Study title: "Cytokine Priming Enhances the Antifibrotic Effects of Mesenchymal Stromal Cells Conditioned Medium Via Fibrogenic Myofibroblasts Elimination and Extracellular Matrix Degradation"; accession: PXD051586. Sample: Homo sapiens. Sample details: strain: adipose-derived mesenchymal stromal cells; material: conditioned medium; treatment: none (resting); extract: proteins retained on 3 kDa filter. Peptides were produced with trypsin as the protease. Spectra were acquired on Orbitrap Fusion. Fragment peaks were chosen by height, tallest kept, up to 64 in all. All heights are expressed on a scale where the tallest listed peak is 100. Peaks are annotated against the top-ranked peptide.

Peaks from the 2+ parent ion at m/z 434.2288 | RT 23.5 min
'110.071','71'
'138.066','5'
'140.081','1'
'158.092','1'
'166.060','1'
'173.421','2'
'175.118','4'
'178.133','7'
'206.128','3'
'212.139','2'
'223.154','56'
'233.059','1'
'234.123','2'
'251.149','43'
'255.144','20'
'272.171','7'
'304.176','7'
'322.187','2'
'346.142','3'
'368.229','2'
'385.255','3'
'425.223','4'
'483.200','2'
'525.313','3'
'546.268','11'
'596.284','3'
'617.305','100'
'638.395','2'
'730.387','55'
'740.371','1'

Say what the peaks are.
- Imm-H, 110.07
- y1-NH3+, 158.09
- y1+, 175.12
- a2+, 223.15
- int(AC(cm)), 233.06
- b2+, 251.15
- y2-NH3+, 255.14
- y2+, 272.17
- b3-H2O+, 304.18
- b3+, 322.19
- int(LAC(cm)), 346.14
- y3-NH3+, 368.23
- y3+, 385.26
- parent-H2O++, 425.22
- b4+, 483.20
- y4+, 546.27
- b5+, 596.28
- y5+, 617.31
- y6+, 730.39

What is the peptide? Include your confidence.
- HLAC(cm)LPR: 99%